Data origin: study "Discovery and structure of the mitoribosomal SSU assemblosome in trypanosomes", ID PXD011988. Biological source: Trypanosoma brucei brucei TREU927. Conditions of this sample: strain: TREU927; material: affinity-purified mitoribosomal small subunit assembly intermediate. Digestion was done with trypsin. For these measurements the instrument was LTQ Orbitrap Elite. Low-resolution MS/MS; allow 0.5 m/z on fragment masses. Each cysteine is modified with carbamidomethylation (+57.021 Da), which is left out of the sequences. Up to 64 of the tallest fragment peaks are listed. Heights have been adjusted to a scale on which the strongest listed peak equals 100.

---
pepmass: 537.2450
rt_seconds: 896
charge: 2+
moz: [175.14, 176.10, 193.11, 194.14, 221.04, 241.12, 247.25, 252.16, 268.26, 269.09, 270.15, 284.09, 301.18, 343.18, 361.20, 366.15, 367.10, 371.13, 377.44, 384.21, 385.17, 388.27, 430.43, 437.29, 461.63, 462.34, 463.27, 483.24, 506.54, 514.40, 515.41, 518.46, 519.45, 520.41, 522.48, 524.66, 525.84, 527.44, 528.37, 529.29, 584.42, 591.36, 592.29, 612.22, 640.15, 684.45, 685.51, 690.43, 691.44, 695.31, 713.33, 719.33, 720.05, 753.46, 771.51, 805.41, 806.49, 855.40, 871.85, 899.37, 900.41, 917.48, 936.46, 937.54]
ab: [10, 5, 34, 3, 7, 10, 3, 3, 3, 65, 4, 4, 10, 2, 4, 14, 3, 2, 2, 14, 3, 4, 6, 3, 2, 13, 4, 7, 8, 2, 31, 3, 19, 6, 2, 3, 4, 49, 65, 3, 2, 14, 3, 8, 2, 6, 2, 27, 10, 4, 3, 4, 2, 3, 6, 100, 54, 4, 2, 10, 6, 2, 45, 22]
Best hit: HMDVETWR
Match confidence: high, 99%
Formula: C46H68N14O14S; Error: -0.5 ppm; From protein: Uncharacterized protein (Tb10.26.0600, Q389K5); Protein positions: 37-44; Taxon: Trypanosoma brucei; Neutral mass: 1072.475 Da; Residues the ladder does not order: none
Peak identities: 175.14 -> y1, 241.12 -> a2, 269.09 -> b2, 343.18 -> y2-H2O, 361.20 -> y2, 366.15 -> b3-H2O, 367.10 -> b3-H2O isotope, 384.21 -> b3, 385.17 -> b3 isotope, 462.34 -> y3, 463.27 -> y3 isotope, 483.24 -> b4, 528.37 -> parent-H2O^2, 591.36 -> y4, 592.29 -> y4 isotope, 612.22 -> b5, 690.43 -> y5, 691.44 -> y5 isotope, 695.31 -> b6-H2O, 713.33 -> b6, 805.41 -> y6, 806.49 -> y6 isotope, 899.37 -> b7, 900.41 -> b7 isotope, 936.46 -> y7, 937.54 -> y7 isotope